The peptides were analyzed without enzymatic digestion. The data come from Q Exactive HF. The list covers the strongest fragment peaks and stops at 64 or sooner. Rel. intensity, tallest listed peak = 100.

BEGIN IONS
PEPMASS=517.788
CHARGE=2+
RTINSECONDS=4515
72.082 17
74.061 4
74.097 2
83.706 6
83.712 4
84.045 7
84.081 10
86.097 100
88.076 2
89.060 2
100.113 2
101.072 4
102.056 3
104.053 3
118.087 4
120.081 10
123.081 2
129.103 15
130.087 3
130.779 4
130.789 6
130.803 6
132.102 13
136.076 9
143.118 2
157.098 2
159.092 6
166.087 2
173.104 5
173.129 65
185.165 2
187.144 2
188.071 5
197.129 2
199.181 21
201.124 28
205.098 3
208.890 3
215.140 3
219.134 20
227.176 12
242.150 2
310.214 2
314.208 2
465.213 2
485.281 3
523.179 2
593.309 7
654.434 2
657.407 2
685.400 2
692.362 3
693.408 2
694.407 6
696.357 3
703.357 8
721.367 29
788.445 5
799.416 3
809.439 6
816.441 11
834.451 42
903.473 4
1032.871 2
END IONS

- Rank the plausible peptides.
  SLLQRSMSL (secure)

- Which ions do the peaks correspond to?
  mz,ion
86.10,imm(L/I)
173.13,a2+
834.45,y7+
721.37,y6+
201.12,b2+
199.18,int. LL-CO
219.13,y2+
132.10,y1+
227.18,int. LL
816.44,b7+
703.36,y6-H2O+
593.31,y5+
84.05,imm(Q-NH3)
788.45,a7+
903.47,b8+
101.07,imm(Q)
485.28,int. LQRS
104.05,imm(M)
799.42,b7-NH3+
314.21,b3+
242.15,int. LQ
685.40,b6+
657.41,a6+